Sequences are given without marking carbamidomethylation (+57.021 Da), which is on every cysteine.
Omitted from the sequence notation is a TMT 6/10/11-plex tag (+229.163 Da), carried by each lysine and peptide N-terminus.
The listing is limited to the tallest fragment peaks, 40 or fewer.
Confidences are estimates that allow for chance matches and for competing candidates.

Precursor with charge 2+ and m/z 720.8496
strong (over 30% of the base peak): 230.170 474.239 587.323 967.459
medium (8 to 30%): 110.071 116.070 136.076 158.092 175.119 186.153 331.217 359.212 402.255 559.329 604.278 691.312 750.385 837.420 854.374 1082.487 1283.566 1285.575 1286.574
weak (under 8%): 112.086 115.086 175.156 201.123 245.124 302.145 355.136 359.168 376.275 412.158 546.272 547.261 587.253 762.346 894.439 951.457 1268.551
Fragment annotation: b2 (474.239) | intact tag (230.170) | y11 (967.459) | b3 (587.323) | y1 (175.119) | a1 (331.217) | b1 (359.212) | y1-NH3 (158.092) | b4 (750.385) | y10 (854.374) | y12 (1082.487) | imm(Y) (136.076) | y9 (691.312) | y8 (604.278) | b5 (837.420) | a3 (559.329) | b7 (951.457) | y3-NH3 (302.145) | imm(R-NH3) (112.086) | b6 (894.439) | y2-NH3 (245.124) | y8-NH3 (587.253) | y4-NH3 (359.168) | y7 (547.261)
ID: EDIYSGGGGGGSR
Posterior probability: 0.99
PTMs: only the fixed ones
Elemental formula: C56[13C]4H94N17[15N]O23
Calculated monoisotopic mass: 1439.6844 Da
Error: +0.2 ppm
Share of listed intensity explained: 77%
Bonds covered: 8 of 12
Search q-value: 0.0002
From protein: Heterogeneous nuclear ribonucleoprotein A0 (HNRNPA0, Q13151)
Position in protein: 177-189
Protein's organism: Homo sapiens
Precursor neutral mass: 1439.685 Da
Stretches of unproven order: G8-S12

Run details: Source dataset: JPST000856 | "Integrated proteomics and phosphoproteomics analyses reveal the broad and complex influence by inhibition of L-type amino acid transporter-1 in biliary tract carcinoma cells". Organism of origin: Homo sapiens. The sample: strain: KKU-055; material: biliary tract cancer cells; extract: whole proteome. The proteins had been digested by trypsin. The peptides were measured on Q Exactive.